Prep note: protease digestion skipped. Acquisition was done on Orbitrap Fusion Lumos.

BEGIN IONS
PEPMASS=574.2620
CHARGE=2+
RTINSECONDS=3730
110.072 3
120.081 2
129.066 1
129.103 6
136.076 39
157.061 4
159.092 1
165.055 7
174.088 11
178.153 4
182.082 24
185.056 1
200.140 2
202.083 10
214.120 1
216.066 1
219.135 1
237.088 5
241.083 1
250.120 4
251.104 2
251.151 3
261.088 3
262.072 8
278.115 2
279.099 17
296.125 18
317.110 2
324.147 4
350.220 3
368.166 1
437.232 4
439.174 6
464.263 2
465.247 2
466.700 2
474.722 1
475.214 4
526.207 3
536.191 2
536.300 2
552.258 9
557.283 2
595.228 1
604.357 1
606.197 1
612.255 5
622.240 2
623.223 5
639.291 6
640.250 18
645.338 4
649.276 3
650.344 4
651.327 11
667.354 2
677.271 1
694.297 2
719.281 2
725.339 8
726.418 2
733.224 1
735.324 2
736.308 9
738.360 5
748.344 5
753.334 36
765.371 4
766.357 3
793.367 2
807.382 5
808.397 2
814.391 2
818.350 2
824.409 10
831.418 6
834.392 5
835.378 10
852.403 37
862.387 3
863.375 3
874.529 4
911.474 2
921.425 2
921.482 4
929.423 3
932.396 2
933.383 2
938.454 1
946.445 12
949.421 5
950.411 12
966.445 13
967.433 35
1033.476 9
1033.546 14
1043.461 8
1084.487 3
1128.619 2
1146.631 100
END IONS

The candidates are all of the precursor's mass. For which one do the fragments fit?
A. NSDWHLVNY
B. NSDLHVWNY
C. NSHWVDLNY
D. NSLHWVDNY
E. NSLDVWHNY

Result: A, NSDWHLVNY.

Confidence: 99%
Fragment assignments:
  182.082 y1 +Y
  296.125 y2 +N
  645.338 y5 +HLV
  831.418 y6 +W
  946.445 y7 +D
  1033.476 y8 +S
  202.083 b2 +NS
  317.110 b3 +D
  640.250 b5 +WH
  753.334 b6 +L
  852.403 b7 +V
  966.445 b8 +N
  278.115 y2-H2O
  279.099 y2-NH3
  814.391 y6-NH3
  929.423 y7-NH3
  185.056 b2-NH3
  622.240 b5-H2O
  623.223 b5-NH3
  735.324 b6-H2O
  736.308 b6-NH3
  368.166 b6-H2O(2+)
  834.392 b7-H2O
  835.378 b7-NH3
  949.421 b8-NH3
  474.722 b8-H2O(2+)
  475.214 b8-NH3(2+)
  174.088 a2
  612.255 a5
  725.339 a6
  824.409 a7
  938.454 a8
  214.120 internal-VN
  251.151 internal-HL
  324.147 internal-WH
  350.220 internal-HLV
  437.232 internal-WHL
  439.174 internal-DWH
  464.263 internal-HLVN
  526.207 internal-SDWH
  536.300 internal-WHLV
  552.258 internal-DWHL
  110.072 immonium H
  136.076 immonium Y
  159.092 immonium W